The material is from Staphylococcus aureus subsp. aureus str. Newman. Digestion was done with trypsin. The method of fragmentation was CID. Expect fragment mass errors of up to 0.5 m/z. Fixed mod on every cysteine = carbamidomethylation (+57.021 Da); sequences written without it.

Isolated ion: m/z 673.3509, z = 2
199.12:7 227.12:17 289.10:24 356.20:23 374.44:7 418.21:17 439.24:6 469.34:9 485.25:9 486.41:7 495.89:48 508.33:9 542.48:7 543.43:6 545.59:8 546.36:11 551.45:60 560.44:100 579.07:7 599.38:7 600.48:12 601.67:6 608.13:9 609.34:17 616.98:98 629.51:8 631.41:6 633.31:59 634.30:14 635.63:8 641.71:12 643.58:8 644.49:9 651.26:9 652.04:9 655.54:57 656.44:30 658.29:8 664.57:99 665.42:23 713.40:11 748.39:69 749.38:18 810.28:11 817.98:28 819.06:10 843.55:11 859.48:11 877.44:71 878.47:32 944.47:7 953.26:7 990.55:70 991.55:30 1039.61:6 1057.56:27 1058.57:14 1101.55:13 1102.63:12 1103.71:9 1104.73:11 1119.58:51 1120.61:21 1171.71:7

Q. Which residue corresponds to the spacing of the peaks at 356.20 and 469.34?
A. The interval measures 113.14 and matches leucine or isoleucine (L/I), residue mass 113.08.

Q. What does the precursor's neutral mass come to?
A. 1344.687 Da, from (m/z − 1.00728) × 2.

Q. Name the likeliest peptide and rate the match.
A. ILELEDSKENR [99%]

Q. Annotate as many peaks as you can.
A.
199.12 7 a2
227.12 17 b2
289.10 24 y2
356.20 23 b3
374.44 7 ?
418.21 17 y3
439.24 6 y7++
469.34 9 b4
485.25 9 ?
486.41 7 ?
495.89 48 y8++
508.33 9 ?
542.48 7 ?
543.43 6 ?
545.59 8 ?
546.36 11 y4
551.45 60 ?
560.44 100 y9++
579.07 7 ?
599.38 7 ?
600.48 12 ?
601.67 6 ?
608.13 9 ?
609.34 17 ?
616.98 98 y10++
629.51 8 ?
631.41 6 ?
633.31 59 y5
634.30 14 y5 iso1
635.63 8 ?
641.71 12 ?
643.58 8 ?
644.49 9 ?
651.26 9 ?
652.04 9 ?
655.54 57 ?
656.44 30 ?
658.29 8 ?
664.57 99 parent-H2O++
665.42 23 ?
713.40 11 b6
748.39 69 y6
749.38 18 y6 iso1
810.28 11 ?
817.98 28 ?
819.06 10 ?
843.55 11 ?
859.48 11 y7-H2O
877.44 71 y7
878.47 32 y7 iso1
944.47 7 ?
953.26 7 ?
990.55 70 y8
991.55 30 y8 iso1
1039.61 6 b9-H2O
1057.56 27 b9
1058.57 14 b9 iso1
1101.55 13 y9-H2O
1102.63 12 ?
1103.71 9 ?
1104.73 11 ?
1119.58 51 y9
1120.61 21 y9 iso1
1171.71 7 b10